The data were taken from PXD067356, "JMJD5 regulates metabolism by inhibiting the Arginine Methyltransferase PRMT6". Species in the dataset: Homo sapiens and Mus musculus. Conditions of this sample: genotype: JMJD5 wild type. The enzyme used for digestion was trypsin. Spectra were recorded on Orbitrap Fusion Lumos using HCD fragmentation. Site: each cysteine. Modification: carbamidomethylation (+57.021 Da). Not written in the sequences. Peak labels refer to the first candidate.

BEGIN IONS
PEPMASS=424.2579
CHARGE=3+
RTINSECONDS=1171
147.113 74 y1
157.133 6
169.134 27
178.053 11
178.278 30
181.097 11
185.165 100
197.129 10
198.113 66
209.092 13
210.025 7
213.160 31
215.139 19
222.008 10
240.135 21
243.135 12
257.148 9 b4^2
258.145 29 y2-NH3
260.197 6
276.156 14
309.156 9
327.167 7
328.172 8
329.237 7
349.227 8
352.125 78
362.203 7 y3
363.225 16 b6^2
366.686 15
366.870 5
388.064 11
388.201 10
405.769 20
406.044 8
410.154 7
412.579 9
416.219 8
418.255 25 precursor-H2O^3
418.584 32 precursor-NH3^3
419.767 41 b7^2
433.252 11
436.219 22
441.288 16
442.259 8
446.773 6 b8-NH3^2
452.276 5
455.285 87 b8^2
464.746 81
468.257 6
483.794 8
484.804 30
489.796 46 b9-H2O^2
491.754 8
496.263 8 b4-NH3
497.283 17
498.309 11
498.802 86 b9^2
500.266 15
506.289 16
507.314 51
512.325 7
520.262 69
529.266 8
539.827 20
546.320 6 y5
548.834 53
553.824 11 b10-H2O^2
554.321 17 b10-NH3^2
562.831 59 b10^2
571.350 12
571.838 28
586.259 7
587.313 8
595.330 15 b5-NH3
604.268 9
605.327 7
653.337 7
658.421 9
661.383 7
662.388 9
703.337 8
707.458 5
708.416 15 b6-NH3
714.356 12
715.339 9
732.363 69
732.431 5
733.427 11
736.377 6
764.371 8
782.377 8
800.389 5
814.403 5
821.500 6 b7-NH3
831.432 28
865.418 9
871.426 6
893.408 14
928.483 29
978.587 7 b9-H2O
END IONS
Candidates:
1. RAREVLLASQK (98%)
PTMs: none
Theoretical neutral mass: 1269.7517 Da
Error: +0.1 ppm
Intensity explained: 30%
Precursor neutral mass: 1269.752 Da